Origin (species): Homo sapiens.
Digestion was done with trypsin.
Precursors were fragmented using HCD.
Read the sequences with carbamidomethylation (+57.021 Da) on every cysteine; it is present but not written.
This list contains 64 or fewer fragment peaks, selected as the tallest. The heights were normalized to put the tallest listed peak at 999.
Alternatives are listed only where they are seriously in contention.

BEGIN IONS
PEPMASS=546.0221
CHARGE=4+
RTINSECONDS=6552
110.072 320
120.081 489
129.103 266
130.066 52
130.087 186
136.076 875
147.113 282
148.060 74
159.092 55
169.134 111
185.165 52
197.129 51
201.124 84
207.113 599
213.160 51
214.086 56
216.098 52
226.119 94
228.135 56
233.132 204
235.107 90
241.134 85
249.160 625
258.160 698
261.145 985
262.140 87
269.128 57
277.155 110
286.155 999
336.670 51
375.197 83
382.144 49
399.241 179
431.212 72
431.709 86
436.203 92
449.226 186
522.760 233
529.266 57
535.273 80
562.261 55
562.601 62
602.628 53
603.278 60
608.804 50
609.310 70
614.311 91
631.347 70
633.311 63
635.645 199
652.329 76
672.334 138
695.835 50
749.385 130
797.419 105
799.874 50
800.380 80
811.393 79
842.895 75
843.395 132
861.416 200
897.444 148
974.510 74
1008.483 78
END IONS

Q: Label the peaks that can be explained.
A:
- 147.113: y1+
- 262.140: y2+
- 436.203: y4+
- 535.273: y5+
- 672.334: y6+
- 336.670: y6++
- 897.444: y8+
- 449.226: y8++
- 522.760: y9++
- 602.628: y15+++
- 635.645: y16+++
- 277.155: b2+
- 129.103: y1-H2O+
- 130.087: y1-NH3+
- 249.160: a2+
- 110.072: imm. H
- 120.081: imm. F
- 136.076: imm. Y

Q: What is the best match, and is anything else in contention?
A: YIVERTM(ox)LDFPQHVSSDK, confident

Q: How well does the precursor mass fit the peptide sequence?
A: The expected m/z is 546.0216, making the error +1.0 ppm.

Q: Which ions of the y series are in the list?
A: y1, y2, y4, y5, y6, y8, y9, y15 and y16.

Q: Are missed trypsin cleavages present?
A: 1 left uncut: after R5.